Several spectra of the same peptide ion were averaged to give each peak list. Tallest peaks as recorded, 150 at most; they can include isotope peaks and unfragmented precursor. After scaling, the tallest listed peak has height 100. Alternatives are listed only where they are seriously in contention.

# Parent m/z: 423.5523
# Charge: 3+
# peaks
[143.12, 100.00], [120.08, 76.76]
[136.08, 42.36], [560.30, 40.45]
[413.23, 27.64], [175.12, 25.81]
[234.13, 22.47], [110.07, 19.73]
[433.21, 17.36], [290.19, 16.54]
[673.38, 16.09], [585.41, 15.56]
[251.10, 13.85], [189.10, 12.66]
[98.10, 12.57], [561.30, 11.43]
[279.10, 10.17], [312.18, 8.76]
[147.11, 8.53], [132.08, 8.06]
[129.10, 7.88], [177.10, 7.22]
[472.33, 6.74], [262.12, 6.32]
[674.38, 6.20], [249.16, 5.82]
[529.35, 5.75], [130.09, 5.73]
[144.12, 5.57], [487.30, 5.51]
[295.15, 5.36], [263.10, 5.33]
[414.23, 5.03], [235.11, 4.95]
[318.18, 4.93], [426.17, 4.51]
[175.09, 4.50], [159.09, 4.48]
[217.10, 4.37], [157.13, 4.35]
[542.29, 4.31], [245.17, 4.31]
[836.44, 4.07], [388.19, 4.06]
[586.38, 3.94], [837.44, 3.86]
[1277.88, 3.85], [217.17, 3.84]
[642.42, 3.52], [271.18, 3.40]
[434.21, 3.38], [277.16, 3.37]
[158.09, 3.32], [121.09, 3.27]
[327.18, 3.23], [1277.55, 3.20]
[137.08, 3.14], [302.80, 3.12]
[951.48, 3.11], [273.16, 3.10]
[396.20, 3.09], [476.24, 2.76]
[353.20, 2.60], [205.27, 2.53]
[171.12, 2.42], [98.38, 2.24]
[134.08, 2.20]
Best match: [Carbamidomethyl]-LFDYLFTHR (prob. 0.99)
PTMs: carbamidomethylation on the N-terminus
Source protein: Exodeoxyribonuclease I (sbcB, P04995)
Protein positions: 204-212
Organism: Escherichia coli
Order taken from the database: none
Annotated peaks:
* 175.12 = y1
* 312.18 = y2
* 413.23 = y3
* 560.30 = y4
* 673.38 = y5
* 836.44 = y6
* 951.48 = y7
* 171.12 = b1
* 318.18 = b2
* 433.21 = b3
* 158.09 = y1-NH3
* 295.15 = y2-NH3
* 396.20 = y3-NH3
* 542.29 = y4-H2O
* 143.12 = a1
* 290.19 = a2
* 235.11 = FD-CO internal
* 249.16 = YL-CO internal
* 251.10 = DY-CO internal
* 263.10 = FD internal
* 277.16 = YL internal
* 279.10 = DY internal
* 426.17 = FDY internal
* 110.07 = Imm-H
* 120.08 = Imm-F
* 136.08 = Imm-Y
* 121.09 = Imm-F 13C
* 137.08 = Imm-Y 13C
* 144.12 = a1 13C
* 414.23 = y3 13C
* 434.21 = b3 13C
* 561.30 = y4 13C
* 674.38 = y5 13C
* 837.44 = y6 13C

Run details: Species sampled: Escherichia coli. Fragmentation type: HCD.